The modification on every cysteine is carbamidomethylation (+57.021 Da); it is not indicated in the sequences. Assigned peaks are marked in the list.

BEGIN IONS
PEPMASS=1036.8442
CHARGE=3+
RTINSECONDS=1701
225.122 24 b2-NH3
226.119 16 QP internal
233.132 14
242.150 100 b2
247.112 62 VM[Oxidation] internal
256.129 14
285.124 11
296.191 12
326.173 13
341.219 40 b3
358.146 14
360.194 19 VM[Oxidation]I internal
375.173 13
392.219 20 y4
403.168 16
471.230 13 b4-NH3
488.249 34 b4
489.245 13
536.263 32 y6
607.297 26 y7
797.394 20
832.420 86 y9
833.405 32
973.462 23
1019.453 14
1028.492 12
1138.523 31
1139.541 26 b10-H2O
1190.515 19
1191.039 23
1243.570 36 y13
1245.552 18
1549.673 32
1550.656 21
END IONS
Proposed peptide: LQVM[Oxidation]IQPSEDIVRPENGPEQPQAGSSASK 90%
Mods: oxidation on M4
Theoretical neutral mass: 3107.5193 Da
Mass error: -2.8 ppm
Explained intensity: 60%
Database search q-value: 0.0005
Precursor neutral mass: 3107.511 Da

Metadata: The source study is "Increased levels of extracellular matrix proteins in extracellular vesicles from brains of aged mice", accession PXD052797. The sample is from Mus musculus. Proteins were proteolysed with trypsin. The peptides were measured on Q Exactive HF.